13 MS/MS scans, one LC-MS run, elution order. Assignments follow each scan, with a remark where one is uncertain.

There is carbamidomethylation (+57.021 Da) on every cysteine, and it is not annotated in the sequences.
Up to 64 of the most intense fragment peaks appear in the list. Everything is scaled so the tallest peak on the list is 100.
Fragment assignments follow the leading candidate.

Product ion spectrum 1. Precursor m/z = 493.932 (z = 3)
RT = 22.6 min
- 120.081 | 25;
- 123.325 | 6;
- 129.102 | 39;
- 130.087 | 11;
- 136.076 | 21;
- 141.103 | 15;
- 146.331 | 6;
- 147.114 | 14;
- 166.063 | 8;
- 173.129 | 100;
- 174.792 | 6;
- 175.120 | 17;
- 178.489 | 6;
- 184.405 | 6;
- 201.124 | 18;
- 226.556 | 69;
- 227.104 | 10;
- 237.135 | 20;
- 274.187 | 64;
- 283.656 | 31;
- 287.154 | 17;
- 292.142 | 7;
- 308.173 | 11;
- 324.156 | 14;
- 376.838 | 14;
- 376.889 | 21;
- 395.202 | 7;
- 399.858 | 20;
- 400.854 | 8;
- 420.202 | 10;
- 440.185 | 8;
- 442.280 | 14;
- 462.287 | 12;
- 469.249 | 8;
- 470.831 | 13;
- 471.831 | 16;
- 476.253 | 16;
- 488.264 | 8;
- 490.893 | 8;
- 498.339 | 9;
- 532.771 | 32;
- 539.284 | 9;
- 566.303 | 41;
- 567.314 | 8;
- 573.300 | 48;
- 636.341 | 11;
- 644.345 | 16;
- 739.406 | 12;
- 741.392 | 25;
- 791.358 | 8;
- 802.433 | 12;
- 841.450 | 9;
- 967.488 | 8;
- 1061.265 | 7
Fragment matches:
175.120	y1
274.187	y2
476.253	y4
573.300	y5
287.154	y5 2+
644.345	y6
741.392	y7
967.488	y9
532.771	y10 2+
201.124	b2
739.406	b7
173.129	a2
488.264	p-NH3 3+
324.156	internal PPE
Shortlist:
#1 SLSKPPEPAPSDVR, probability 0.99
Chemical formula: C64H106N18O22
Matched intensity: 40%
Bond coverage: 9 of 13
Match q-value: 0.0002

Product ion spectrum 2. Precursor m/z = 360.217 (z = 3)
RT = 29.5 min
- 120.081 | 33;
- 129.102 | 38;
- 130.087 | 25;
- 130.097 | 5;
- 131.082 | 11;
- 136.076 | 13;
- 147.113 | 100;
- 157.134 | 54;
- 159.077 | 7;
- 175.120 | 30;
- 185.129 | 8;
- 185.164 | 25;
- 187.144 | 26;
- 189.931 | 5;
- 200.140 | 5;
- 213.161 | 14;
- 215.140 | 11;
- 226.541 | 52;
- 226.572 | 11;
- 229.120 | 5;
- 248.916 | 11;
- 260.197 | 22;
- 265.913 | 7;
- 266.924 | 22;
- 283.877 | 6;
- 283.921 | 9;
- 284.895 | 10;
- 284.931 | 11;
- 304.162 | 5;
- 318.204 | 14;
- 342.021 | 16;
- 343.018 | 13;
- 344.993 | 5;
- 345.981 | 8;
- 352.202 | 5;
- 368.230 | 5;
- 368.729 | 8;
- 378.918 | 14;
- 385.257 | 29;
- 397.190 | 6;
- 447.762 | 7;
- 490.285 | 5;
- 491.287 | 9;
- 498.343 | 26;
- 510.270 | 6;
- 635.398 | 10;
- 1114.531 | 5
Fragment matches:
175.120	y1
385.257	y3
498.343	y4
635.398	y5
318.204	y5 2+
368.729	y6 2+
447.762	y8 2+
185.129	b2
368.230	y3-NH3
157.134	a2
352.202	internal THL
Shortlist:
#1 AISATHLPLR, probability 0.99
Chemical formula: C48H83N15O13
Matched intensity: 25%
Bond coverage: 6 of 9
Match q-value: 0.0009

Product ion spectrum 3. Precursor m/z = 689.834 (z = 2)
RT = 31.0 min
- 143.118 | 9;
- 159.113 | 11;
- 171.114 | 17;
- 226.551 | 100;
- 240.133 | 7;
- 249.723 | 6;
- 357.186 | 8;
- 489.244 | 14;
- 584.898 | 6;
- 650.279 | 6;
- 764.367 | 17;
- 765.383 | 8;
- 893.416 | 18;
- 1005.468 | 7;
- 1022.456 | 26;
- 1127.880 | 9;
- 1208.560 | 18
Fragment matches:
489.244	y4
764.367	y6
893.416	y7
1022.456	y8
1208.560	y10
171.114	b2
240.133	b3-H2O
143.118	a2
Shortlist:
#1 VASVEEFQGQER, probability 0.90
Chemical formula: C58H91N17O22
Matched intensity: 44%
Bond coverage: 5 of 11
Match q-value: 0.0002

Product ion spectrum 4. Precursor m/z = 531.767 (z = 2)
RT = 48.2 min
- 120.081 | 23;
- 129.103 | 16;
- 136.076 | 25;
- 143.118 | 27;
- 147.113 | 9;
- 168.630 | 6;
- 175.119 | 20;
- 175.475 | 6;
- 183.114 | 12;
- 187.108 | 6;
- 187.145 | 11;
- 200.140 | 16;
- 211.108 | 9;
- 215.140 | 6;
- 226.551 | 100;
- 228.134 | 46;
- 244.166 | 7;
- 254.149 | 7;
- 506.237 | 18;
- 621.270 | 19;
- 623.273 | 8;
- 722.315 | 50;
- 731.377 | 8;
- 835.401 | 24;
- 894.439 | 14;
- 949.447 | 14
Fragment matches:
175.119	y1
506.237	y4
621.270	y5
722.315	y6
835.401	y7
949.447	y8
228.134	b2
211.108	b2-NH3
200.140	a2
187.145	internal IT-CO
215.140	internal IT
Shortlist:
#1 LNITDAMER, probability 0.99
Chemical formula: C43H75N13O16S
Matched intensity: 46%
Bond coverage: 6 of 8
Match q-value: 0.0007

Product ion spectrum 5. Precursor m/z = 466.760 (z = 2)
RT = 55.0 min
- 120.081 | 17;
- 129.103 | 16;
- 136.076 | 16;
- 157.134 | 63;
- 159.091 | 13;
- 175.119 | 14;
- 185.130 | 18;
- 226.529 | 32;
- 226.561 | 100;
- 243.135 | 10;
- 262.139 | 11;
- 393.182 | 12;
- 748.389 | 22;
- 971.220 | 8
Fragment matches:
262.139	y2
393.182	y3
748.389	y6
185.130	b2
129.103	y1-H2O
157.134	a2
Shortlist:
#1 AIELLMDK, probability 0.90
Chemical formula: C41H73N9O13S
Matched intensity: 40%
Bond coverage: 3 of 7
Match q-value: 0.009

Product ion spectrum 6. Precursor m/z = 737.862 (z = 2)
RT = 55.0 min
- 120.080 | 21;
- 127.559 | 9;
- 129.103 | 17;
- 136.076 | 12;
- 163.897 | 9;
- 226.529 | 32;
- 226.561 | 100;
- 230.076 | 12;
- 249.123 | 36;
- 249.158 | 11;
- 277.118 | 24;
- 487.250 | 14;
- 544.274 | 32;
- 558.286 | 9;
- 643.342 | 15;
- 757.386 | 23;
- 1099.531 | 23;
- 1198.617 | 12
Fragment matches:
487.250	y5
544.274	y6
643.342	y7
757.386	y8
1099.531	y11
1198.617	y12
277.118	b2
129.103	y1-H2O
249.123	a2
230.076	internal DN
120.080	imm F
Shortlist:
#1 EFVDNLNVGPDGAK, probability 0.90
Chemical formula: C64H99N17O23
Matched intensity: 56%
Bond coverage: 6 of 13
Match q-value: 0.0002

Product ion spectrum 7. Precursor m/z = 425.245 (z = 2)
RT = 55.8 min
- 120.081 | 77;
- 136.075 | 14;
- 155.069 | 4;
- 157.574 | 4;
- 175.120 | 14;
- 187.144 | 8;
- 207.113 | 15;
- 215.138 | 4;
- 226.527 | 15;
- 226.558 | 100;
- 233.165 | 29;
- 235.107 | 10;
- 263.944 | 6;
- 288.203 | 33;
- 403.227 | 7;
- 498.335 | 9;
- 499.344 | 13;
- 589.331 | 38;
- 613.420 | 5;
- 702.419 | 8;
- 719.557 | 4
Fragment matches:
175.120	y1
288.203	y2
403.227	y3
589.331	y5
702.419	y6
233.165	a2
120.081	imm F
Shortlist:
#1 FLSVDLR, probability 0.99
Chemical formula: C39H64N10O11
Matched intensity: 49%
Bond coverage: 5 of 6
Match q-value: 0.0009

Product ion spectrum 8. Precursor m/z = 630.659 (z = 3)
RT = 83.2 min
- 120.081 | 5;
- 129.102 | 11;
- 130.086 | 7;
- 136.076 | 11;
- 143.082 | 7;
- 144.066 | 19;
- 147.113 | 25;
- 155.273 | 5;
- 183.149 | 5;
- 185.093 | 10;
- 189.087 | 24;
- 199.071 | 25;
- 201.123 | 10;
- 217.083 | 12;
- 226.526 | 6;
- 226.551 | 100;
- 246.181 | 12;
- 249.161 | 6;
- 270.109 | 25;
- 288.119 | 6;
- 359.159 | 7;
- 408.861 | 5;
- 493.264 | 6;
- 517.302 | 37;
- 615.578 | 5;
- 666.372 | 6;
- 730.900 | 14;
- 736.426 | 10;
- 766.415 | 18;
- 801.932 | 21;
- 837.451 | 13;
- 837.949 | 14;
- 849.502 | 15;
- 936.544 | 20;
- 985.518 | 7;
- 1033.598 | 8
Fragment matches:
147.113	y1
246.181	y2
666.372	y11 2+
730.900	y12 2+
766.415	y13 2+
801.932	y14 2+
837.451	y15 2+
217.083	b2
288.119	b3
359.159	b4
129.102	y1-H2O
130.086	y1-NH3
199.071	b2-H2O
270.109	b3-H2O
189.087	a2
837.949	y15 2+ iso1
Shortlist:
#1 DTAAAEIDRVLTECVVK, probability 0.90
Chemical formula: C79H136N22O29S
Matched intensity: 45%
Bond coverage: 7 of 16
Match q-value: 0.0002

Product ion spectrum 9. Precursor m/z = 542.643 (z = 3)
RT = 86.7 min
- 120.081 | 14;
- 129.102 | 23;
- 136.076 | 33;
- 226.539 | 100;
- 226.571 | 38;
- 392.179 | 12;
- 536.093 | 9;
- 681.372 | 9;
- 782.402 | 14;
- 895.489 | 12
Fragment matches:
782.402	y7
895.489	y8
392.179	b3
129.102	y1-H2O
120.081	imm F
136.076	imm Y
Shortlist:
#1 LYDLLILTFSDKGK, probability 0.60

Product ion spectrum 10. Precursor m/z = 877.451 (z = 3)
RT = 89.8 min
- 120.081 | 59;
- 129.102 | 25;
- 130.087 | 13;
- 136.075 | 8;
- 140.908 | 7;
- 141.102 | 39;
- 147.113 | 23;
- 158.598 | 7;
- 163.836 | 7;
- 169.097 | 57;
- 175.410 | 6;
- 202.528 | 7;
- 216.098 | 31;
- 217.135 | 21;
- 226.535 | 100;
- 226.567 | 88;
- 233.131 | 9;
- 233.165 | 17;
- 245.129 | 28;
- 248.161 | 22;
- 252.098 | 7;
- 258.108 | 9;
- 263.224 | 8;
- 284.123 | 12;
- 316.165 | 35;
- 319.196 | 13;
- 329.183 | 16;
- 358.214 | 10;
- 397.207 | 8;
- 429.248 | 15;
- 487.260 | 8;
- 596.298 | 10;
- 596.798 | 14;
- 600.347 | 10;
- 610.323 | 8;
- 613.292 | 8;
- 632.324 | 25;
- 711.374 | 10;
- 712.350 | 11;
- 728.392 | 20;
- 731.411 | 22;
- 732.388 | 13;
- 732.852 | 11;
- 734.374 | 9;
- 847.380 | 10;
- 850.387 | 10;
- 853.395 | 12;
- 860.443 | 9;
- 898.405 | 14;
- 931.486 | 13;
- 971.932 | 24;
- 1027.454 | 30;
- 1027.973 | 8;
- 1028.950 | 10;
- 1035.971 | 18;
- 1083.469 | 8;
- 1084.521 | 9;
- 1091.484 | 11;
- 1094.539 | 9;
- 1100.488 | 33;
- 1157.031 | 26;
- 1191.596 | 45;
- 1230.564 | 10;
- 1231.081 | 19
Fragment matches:
147.113	y1
731.411	y6
860.443	y7
931.486	y8
1094.539	y9
1191.596	y10
596.298	y10 2+
216.098	b2
329.183	b3
728.392	b7
129.102	y1-H2O
130.087	y1-NH3
711.374	b7-NH3
136.075	imm Y
596.798	y10 2+ iso1
Shortlist:
#1 SQIVSNVPGELSEVPYAEPTWLSK, probability 0.90
Chemical formula: C119H184N28O39
Matched intensity: 22%
Bond coverage: 9 of 23
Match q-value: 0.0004
Probable co-eluting peptide: APFLEQFTDDWSDRWTPSEATK (3+), giving b2 169.097, y2 248.161, b3 316.165, y3 319.196, b4 429.248, y6 632.324

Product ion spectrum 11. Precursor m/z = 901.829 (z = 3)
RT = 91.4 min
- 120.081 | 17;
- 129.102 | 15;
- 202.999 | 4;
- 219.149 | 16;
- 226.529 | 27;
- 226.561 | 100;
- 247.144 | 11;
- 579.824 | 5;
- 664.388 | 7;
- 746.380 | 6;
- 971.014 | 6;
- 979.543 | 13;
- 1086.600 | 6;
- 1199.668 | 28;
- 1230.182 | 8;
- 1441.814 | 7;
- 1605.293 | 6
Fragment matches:
1199.668	y12
664.388	y13 2+
979.543	y19 2+
247.144	b2
746.380	b7
129.102	y1-H2O
219.149	a2
120.081	imm F
Shortlist:
#1 VFTGQNVFVDGVLKPATVVVDLNSGK, probability 0.60

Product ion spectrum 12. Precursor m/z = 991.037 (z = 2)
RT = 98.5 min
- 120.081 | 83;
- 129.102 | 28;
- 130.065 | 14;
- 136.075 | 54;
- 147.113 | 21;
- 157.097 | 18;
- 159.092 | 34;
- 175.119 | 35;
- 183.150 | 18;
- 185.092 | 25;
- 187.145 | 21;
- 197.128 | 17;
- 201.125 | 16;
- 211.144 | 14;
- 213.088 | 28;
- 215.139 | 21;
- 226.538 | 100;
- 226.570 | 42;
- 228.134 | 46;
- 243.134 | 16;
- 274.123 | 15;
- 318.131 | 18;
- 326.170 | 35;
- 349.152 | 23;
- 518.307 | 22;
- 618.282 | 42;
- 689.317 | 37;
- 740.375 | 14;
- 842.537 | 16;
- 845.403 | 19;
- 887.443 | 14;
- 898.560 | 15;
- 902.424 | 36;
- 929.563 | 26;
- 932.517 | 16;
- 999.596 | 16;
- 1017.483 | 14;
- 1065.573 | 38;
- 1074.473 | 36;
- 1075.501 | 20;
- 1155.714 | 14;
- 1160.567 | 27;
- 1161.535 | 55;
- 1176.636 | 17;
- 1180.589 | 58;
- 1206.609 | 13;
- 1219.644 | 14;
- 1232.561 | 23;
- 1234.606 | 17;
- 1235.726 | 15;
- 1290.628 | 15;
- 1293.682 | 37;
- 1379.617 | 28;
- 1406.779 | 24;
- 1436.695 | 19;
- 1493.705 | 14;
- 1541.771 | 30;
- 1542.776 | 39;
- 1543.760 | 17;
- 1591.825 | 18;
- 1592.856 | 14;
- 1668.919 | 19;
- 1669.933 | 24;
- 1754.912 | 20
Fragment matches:
147.113	y1
842.537	y8
929.563	y9
1668.919	y15
185.092	b2
129.102	y1-H2O
157.097	a2
159.092	imm W
1669.933	y15 iso1
Shortlist:
#1 SPQPDWDLISPALTVLTK, probability 0.90
Chemical formula: C91H145N21O28
Matched intensity: 12%
Bond coverage: 5 of 17
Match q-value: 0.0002

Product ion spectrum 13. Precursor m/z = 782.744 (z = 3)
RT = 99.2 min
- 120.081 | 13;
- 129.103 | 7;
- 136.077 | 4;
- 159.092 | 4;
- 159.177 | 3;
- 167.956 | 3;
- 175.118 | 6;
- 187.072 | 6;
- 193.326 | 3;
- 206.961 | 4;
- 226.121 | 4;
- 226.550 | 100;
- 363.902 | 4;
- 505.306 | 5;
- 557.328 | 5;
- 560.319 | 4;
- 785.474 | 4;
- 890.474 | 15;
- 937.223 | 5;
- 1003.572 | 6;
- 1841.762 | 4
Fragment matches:
175.118	y1
890.474	y7
1003.572	y8
187.072	b2
120.081	imm F
136.077	imm Y
Shortlist:
#1 DAVPQLIMDVFNLPNYEVLR, probability 0.60

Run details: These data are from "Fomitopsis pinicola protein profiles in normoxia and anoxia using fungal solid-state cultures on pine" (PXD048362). The biological source of the sample is Fomitopsis pinicola. The peptides result from digestion with trypsin. MS instrument: Orbitrap Exploris 480.